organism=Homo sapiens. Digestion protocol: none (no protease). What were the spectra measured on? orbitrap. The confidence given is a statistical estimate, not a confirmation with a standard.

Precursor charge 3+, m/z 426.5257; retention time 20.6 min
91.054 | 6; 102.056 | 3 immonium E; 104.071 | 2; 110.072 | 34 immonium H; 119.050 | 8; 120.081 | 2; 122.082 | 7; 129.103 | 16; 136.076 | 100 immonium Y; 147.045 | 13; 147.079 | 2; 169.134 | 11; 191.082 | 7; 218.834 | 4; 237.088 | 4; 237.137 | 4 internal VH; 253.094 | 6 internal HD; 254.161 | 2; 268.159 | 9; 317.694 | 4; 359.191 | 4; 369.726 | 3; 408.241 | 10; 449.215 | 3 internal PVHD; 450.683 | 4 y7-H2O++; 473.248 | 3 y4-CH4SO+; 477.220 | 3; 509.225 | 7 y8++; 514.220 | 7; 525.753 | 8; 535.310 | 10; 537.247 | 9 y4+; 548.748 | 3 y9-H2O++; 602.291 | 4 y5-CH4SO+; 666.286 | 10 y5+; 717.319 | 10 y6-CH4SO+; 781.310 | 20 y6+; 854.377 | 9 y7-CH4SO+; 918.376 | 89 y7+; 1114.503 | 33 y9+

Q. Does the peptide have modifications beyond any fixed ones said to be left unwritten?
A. Yes. To be listed: oxidation on M10.

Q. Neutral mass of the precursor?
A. Applying (m/z − 1.00728) × 3 yields 1276.555 Da.

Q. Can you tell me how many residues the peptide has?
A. A total of 10 residues.

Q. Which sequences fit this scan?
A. YPVHDESRQM[Oxidation]
Match probability: 99%
Lower-ranked matches: none close

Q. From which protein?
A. LHFPL tetraspan subfamily member 6 protein (LHFPL6, Q9Y693), residues 52 to 61.

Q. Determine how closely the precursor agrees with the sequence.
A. From the calculated m/z, 426.5242, an error of +3.6 ppm follows.

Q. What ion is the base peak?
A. mz=136.076; ion=immonium Y; description=the immonium ion of tyrosine